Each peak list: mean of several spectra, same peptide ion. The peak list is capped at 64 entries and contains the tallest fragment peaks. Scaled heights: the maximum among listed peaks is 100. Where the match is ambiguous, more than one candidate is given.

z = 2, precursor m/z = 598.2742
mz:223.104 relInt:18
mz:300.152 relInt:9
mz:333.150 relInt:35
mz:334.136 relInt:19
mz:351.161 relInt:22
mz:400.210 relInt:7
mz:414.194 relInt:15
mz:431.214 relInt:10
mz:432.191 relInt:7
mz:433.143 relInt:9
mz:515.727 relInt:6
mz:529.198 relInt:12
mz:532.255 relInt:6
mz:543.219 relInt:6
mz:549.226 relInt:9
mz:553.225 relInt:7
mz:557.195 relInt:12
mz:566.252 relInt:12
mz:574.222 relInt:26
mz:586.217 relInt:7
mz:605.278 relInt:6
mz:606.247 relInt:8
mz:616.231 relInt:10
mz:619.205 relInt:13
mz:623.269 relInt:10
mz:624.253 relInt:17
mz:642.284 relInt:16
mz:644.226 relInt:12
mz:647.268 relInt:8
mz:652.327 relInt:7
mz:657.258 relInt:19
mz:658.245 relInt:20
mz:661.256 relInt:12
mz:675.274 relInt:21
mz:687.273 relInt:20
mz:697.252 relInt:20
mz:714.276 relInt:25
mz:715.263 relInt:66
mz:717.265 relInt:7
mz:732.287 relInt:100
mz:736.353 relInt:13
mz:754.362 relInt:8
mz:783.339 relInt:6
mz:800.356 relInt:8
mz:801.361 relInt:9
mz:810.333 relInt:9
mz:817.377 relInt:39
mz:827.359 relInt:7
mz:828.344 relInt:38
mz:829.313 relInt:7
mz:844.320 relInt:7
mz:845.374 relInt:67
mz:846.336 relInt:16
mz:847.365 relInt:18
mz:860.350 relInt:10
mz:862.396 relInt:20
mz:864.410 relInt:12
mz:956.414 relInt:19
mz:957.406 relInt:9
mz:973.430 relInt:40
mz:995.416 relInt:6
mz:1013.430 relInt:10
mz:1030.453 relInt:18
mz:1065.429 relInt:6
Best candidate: LADNC(+57.02)TGLQGF (high, 99%)
PTMs: carbamidomethylation on C5; Elemental formula: C50H78N14O18S; Intensity explained: 64%; Backbone bonds with an ion: 8 of 10
Ions assigned: y2 = 223.104, b3 = 300.152, y3-H2O = 333.150, y3-NH3 = 334.136, y3 = 351.161, internal TGLQ = 400.210, b4 = 414.194, internal C(+57.02)TGL = 432.191, internal NC(+57.02)TG = 433.143, b5-NH3 = 557.195, b5 = 574.222, a6 = 647.268, b6-H2O = 657.258, b6-NH3 = 658.245, b6 = 675.274, b7-H2O = 714.276, b7-NH3 = 715.263, b7 = 732.287, a8 = 817.377, b8-H2O = 827.359, b8-NH3 = 828.344, b8 = 845.374, b9-NH3 = 956.414, b9-NH3 isotope = 957.406, b9 = 973.430, b10-NH3 = 1013.430, b10 = 1030.453, y10-NH3 = 1065.429

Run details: Sample: Zea mays. The fragmentation method was CID.